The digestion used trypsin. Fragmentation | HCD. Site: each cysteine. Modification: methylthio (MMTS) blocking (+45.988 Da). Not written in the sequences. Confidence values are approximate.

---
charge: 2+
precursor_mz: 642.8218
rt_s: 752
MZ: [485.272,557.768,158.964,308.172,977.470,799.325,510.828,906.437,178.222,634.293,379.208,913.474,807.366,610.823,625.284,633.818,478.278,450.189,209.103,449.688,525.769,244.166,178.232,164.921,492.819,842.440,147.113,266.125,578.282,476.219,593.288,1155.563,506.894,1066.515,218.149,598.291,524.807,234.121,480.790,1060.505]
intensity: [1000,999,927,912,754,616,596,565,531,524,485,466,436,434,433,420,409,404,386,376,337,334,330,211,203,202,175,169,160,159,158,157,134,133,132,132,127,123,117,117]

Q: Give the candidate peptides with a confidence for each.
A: VAHAVEQQM(ox)QK
Conf.: very strong

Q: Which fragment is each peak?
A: 147.113 [y1] | 308.172 [b3] | 379.208 [b4] | 478.278 [b5] | 525.769 [y9-CH4SO++] | 557.768 [y9++] | 593.288 [y10++] | 610.823 [p-CH4SO++] | 633.818 [p-H2O++] | 807.366 [y6] | 842.440 [y7-CH4SO] | 906.437 [y7] | 913.474 [y8-CH4SO] | 977.470 [y8]

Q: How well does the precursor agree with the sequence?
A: The computed m/z is 642.8219; the error is therefore -0.1 ppm.

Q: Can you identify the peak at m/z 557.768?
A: The peak at m/z 557.768 is y9++: the last 9 residues (HAVEQQMQK), charge 2+.